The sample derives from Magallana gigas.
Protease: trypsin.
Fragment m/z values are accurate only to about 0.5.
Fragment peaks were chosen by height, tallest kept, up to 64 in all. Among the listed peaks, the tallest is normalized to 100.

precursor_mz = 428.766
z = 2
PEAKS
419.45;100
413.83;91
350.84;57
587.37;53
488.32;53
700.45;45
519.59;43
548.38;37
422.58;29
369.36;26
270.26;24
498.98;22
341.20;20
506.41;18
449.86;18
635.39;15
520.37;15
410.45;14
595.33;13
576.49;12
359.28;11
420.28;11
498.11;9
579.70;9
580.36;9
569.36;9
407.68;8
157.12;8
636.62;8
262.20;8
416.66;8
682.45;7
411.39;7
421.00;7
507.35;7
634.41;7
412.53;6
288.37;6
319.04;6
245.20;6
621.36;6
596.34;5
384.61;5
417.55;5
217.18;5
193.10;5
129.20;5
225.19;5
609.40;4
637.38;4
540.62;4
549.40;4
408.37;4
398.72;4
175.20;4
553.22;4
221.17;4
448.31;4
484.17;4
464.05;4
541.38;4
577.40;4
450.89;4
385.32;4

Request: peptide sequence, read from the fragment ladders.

The uncharged mass of the precursor at m/z 428.766 (2+) is 855.517 Da.

y ladder, starting at 19.018 for water plus a proton, read from the C-terminus:
y1 175.20: +156.18 = R
y2 288.37: +113.17 = L/I
y3 359.28: +70.91 = A
y4 488.32: +129.04 = E
y5 587.37: +99.05 = V
y6 700.45: +113.08 = L/I
Mass difference, last y ion to MH+: 156.07 = tentatively R, or G + V, order unknown

b fragments, read from the N-terminus, starting with one proton (1.007):
b? 157.12: +156.11 = tentatively R, or G + V, order unknown
b? 270.26: +113.14 = L/I
b? 369.36: +99.10 = V
b? 569.36: +200.00 = tentatively A + E, or L/I + S, or T + V, order unknown
Taking water and the last b ion from MH+ leaves 269.15 = tentatively L/I + R, order unknown

Combined: [156.11]LVEALR. These steps give only the mass of each gap. L stands for leucine or isoleucine, which have the same mass.

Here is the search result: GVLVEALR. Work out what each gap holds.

GV weighs 156.090, for the gap of 156.11.
Whole peptide: calculated 855.518 Da, measured 855.517.

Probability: 0.99
Peaks accounted for:
mz,ion
129.20,a2
157.12,b2
175.20,y1
270.26,b3
288.37,y2
341.20,y3-H2O or a4
350.84,y6(2+)
359.28,y3
369.36,b4
419.45,precursor-H2O(2+)
488.32,y4
569.36,b6
587.37,y5
700.45,y6